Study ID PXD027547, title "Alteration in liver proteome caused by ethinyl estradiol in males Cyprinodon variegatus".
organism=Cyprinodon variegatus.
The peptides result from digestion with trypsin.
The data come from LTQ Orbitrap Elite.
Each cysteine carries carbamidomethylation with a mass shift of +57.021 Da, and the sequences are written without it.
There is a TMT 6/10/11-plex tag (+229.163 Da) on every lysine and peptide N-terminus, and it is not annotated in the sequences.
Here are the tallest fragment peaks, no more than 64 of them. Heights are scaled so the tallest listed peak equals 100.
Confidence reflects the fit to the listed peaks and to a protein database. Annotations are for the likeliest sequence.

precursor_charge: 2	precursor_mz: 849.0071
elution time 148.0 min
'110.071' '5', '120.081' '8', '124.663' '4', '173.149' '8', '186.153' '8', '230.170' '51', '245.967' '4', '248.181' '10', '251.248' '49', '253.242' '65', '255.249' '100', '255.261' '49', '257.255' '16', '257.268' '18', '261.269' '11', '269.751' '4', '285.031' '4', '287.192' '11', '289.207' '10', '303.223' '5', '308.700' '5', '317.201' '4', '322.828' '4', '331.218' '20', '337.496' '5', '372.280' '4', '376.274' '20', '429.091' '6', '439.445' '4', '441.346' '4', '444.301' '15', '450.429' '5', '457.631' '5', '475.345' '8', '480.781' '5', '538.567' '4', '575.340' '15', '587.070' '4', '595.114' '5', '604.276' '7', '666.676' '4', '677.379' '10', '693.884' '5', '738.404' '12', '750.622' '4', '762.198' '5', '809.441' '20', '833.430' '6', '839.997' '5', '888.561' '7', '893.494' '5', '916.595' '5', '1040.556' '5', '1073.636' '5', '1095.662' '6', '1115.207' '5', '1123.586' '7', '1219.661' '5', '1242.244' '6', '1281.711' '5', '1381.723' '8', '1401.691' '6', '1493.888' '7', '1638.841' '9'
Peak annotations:
ion	m/z
cleaved tag	230.170
a1	303.223
b1	331.218
y1	376.274
b2	444.301
y2	475.345
b3	575.340
b4	738.404
b5	809.441
prec-H2O++	839.997
y6	888.561
b8	1123.586
Best candidate: TIMYALSNVVK
Estimated probability: 99%
Elemental formula: C72[13C]8H135N15[15N]2O20S | Precursor error: -0.2 ppm | Share of listed intensity explained: 24% | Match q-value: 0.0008 | Protein match: Apolipoprotein Bb, tandem duplicate 2 (A0A3Q2C8H7) | Taxon: Cyprinodon variegatus | Neutral mass: 1696.000 Da